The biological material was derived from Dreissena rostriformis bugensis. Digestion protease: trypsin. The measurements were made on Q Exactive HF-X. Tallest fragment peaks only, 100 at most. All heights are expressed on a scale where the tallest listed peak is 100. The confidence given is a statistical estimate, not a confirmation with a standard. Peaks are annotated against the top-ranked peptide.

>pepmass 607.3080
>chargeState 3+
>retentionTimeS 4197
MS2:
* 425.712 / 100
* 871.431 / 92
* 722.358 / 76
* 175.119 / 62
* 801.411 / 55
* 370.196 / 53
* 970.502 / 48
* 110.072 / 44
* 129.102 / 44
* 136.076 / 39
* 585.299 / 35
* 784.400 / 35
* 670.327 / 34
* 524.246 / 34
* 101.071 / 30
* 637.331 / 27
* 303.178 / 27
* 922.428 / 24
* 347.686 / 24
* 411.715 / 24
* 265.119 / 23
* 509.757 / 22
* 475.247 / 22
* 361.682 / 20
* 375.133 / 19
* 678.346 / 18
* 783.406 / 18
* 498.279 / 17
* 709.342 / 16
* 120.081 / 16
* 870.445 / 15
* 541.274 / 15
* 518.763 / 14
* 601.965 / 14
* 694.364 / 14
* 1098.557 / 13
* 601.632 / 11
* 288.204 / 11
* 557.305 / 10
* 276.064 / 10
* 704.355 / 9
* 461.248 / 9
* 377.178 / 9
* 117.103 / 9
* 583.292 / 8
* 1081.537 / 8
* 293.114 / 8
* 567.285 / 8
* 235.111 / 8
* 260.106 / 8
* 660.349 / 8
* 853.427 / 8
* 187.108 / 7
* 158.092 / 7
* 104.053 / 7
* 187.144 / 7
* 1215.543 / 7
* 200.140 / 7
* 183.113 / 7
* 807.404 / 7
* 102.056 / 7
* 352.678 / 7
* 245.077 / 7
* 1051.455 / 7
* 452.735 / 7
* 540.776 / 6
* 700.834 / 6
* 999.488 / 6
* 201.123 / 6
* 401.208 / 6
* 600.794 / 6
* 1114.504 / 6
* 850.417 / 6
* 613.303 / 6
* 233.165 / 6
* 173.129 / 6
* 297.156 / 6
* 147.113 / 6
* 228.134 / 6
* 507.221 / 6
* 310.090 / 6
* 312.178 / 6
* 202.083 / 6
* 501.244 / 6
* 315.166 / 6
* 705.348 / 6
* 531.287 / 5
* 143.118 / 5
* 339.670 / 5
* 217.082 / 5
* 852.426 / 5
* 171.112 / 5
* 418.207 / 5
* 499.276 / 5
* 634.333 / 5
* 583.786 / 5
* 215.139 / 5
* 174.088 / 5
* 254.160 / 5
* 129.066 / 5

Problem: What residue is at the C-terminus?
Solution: Arginine [R].

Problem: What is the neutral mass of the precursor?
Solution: Taking the proton mass 1.00728 off the m/z and then multiplying by 3 gives 1818.902 Da.

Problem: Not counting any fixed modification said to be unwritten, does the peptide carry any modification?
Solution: The answer is no.

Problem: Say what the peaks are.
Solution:
425.712,b7 2+
871.431,y7
722.358,b6
175.119,y1
970.502,y8
110.072,immonium H
585.299,b5
784.400,y6
524.246,y4
101.071,immonium Q
637.331,y5
509.757,b9-H2O 2+
475.247,b8 2+
361.682,b6 2+
120.081,immonium F
541.274,y9-NH3 2+
518.763,b9 2+
601.965,p-NH3 3+ M+1
694.364,a6
1098.557,y9
601.632,p-NH3 3+
557.305,a5
377.178,y3
583.292,b10-H2O 2+
1081.537,y9-NH3
567.285,b5-H2O
853.427,y7-H2O
187.108,int(VS)
158.092,y1-NH3
200.140,int(QV-CO)
102.056,immonium E
352.678,b6-H2O 2+
540.776,y9-H2O 2+
850.417,b7
297.156,int(QVS-H2O)
228.134,int(QV)
507.221,y4-NH3
315.166,int(QVS)
583.786,b10-NH3 2+
254.160,b2

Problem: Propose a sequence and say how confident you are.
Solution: RPETTHQVSFLFSDR
Estimated probability: 0.99
Close rivals: n/a

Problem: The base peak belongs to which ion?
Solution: m/z 425.712: b7 2+, the first 7 residues (RPETTHQ), charge 2+.

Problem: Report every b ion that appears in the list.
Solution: b2, b5, b6, b7, b8 and b9.

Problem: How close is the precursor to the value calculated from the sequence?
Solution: Referenced to the computed m/z of 607.3077, the error is +0.5 ppm.